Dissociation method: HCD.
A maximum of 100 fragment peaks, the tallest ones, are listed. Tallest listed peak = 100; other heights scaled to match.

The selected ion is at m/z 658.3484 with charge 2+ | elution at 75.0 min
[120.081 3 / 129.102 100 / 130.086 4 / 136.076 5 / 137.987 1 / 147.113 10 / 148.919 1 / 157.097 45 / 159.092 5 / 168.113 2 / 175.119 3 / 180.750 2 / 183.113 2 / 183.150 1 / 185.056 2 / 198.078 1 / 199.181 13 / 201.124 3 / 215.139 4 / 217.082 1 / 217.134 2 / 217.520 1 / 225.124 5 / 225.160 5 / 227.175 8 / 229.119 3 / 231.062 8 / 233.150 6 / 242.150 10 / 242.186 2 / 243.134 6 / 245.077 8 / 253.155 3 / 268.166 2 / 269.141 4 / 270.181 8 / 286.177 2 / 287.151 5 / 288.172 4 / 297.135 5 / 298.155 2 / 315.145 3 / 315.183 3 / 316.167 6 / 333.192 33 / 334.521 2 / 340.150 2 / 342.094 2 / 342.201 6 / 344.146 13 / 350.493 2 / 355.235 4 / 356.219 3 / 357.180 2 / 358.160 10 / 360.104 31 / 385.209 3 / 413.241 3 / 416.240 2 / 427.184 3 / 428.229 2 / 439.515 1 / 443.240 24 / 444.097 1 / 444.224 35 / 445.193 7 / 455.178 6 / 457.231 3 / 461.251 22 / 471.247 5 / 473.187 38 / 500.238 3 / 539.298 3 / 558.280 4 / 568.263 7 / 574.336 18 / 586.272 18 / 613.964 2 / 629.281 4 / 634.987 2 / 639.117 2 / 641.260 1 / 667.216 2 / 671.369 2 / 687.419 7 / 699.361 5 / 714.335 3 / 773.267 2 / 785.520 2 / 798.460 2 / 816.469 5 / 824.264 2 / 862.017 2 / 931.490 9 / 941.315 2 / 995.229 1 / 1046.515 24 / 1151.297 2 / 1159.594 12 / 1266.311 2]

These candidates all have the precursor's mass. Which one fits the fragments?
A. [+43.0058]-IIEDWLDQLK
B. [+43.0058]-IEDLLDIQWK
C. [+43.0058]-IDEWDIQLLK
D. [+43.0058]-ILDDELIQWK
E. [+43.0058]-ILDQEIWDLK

It is D, [+43.0058]-ILDDELIQWK.

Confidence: 99%
Ions assigned: y1 = 147.113, y2 = 333.192, y3 = 461.251, y4 = 574.336, y5 = 687.419, y6 = 816.469, y7 = 931.490, y8 = 1046.515, y9 = 1159.594, b1 = 157.097, b2 = 270.181, b3 = 385.209, b4 = 500.238, b5 = 629.281, y1-NH3 = 130.086, y2-H2O = 315.183, y2-NH3 = 316.167, y3-H2O = 443.240, y3-NH3 = 444.224, a1 = 129.102, a2 = 242.186, int LI-CO = 199.181, int LD-CO = 201.124, int EL-CO = 215.139, int DE-CO = 217.082, int EL-H2O = 225.124, int LI = 227.175, int LD = 229.119, int DD = 231.062, int IQ = 242.150, int EL = 243.134, int DE = 245.077, int QW-CO = 287.151, int QW = 315.145, int DEL-H2O = 340.150, int DDE-H2O = 342.094, int LDD = 344.146, int LIQ = 355.235, int ELI = 356.219, int DEL = 358.160, int DDE = 360.104, int IQW = 428.229, int DELI = 471.247, int LDDE = 473.187, W immonium = 159.092